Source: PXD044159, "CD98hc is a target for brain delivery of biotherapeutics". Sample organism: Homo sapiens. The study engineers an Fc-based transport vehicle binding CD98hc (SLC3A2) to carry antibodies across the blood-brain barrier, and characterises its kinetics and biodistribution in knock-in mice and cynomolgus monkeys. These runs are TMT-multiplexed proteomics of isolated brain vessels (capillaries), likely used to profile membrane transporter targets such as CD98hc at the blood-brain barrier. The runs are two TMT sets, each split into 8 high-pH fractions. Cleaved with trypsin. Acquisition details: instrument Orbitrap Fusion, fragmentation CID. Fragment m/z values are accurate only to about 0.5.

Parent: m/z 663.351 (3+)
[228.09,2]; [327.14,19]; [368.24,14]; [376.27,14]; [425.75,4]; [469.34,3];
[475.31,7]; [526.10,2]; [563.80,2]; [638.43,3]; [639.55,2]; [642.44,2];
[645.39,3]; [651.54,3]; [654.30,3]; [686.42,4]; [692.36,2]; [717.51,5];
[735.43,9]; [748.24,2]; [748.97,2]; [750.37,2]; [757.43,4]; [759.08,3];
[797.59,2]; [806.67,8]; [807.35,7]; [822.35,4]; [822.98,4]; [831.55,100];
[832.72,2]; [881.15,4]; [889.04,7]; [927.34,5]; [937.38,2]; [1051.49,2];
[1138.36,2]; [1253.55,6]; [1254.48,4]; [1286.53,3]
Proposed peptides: {"NLVPMDPNGLSDPYVK[TMT6plex]": "99%"}
PTMs: a TMT 6/10/11-plex tag on K16
Molecular formula: C86[13C]4H143N20[15N]O27S
Theoretical neutral mass: 1987.0288 Da
Matched intensity: 73%
Protein: Protein kinase C beta type (PRKCB, P05771)
Protein positions: 182-197
Organism: Homo sapiens
Order taken from the database: N1-L2, P4-L10
Peak annotations: y13++ at 831.55, b3+ at 327.14, y4++ at 368.24, y1+ at 376.27, y4+ at 735.43, y2+ at 475.31, b12+ at 1253.55, b14++ at 757.43, y13-H2O++ at 822.35, y14++ at 881.15, y5++ at 425.75, b12+ M+1 at 1254.48, y3+ at 638.43, y6++ at 469.34, b10+ at 1051.49, b2+ at 228.09, y3+ M+1 at 639.55